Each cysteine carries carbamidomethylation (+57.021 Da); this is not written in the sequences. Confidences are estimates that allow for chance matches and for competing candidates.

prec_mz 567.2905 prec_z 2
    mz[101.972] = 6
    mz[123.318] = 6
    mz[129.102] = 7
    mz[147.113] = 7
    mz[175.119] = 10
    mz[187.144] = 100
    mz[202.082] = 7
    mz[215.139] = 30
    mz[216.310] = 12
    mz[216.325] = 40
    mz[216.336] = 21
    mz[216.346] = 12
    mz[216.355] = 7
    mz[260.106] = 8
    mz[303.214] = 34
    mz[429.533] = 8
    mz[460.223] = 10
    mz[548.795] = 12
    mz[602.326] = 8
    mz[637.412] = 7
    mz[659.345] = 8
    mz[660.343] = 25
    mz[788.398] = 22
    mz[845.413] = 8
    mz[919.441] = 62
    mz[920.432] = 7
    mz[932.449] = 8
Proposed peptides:
1. TIMQNQDKR: 99%
Chemical formula: C45H80N16O16S
Calculated monoisotopic mass: 1132.5659 Da
Share of listed intensity explained: 61%
Stretches of unproven order: T1-I2, N5-D7
Annotated peaks: 175.119: y1; 303.214: y2; 660.343: y5; 788.398: y6; 919.441: y7; 460.223: y7++; 215.139: b2; 187.144: a2; 260.106: MQ internal

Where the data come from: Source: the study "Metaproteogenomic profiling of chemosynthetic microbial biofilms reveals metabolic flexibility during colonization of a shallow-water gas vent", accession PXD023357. Metaproteogenomic study of filamentous chemosynthetic microbial biofilms at a shallow-water CO2/H2S gas vent, comparing a young biofilm (grown 4 days on glass slides) with an established filament community on rocks. One sample of each stage was analysed by label-free metaproteomics, with metagenomes used for protein identification. Recorded for this sample: organism: microbial mat metagenome (Epsilon- and Gammaproteobacteria); material: filamentous microbial biofilm; setting: shallow-water marine gas vent, about 3 m depth; extract: total protein, Laemmli buffer and urea, in-gel trypsin digest; method: label-free nanoLC-MS/MS, C18, Q Exactive HF, data-dependent acquisition. Digest: trypsin.